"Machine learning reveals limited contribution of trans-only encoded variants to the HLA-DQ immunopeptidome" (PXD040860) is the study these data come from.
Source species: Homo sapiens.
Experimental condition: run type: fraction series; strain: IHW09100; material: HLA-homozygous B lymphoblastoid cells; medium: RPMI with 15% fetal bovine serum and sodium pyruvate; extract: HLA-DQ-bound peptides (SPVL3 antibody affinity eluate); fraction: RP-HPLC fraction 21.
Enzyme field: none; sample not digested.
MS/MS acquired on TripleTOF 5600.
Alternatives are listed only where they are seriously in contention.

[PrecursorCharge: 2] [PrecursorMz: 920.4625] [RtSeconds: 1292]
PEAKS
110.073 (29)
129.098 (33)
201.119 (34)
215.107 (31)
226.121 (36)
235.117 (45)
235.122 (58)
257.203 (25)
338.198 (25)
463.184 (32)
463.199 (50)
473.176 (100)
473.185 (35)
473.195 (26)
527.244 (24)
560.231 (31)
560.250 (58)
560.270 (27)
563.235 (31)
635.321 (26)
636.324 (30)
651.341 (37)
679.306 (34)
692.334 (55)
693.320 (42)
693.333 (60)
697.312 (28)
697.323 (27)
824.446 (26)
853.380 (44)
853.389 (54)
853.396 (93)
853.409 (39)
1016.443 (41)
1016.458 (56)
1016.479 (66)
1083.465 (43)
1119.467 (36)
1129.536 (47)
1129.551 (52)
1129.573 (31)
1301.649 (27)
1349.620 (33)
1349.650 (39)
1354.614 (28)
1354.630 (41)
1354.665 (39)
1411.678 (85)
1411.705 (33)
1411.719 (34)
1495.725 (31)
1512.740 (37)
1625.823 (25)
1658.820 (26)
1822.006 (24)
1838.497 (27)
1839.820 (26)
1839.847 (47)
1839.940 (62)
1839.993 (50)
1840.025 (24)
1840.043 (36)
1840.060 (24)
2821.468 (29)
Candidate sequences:
  VDLTGPQLYGVHPHGSY, almost certain
Modifications: none
Molecular formula: C84H122N22O25
Bonds covered: 11 of 16
Neutral mass: 1838.910 Da
Residues whose order the peaks leave open: V1-D2, P6-Q7, G10-V11, H14-S16
Annotation:
- 463.20: y4
- 560.25: y5
- 697.31: y6
- 853.40: y8
- 1016.46: y9
- 1129.54: y10
- 1354.67: y12
- 1411.68: y13
- 1512.74: y14
- 1625.82: y15
- 215.11: b2
- 824.45: b8
- 1658.82: b16
- 679.31: y6-H2O
- 697.32: y13-H2O²⁺
- 1495.73: y14-NH3
- 110.07: immonium H